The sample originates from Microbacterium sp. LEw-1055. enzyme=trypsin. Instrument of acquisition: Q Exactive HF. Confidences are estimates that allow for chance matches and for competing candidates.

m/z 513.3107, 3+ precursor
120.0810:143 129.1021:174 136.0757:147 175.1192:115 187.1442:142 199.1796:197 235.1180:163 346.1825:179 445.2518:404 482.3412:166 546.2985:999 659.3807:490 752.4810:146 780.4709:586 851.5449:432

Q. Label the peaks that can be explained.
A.
- 120.0810: b(2)-NH3++
- 175.1192: y(1)+
- 346.1825: y(3)+
- 445.2518: y(4)+
- 482.3412: b(4)+
- 546.2985: y(5)+
- 659.3807: y(6)+
- 752.4810: a(8)+
- 780.4709: b(8)+

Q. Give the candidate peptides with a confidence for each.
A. VRLIPGSGVITVNGR
Estimated probability: 99%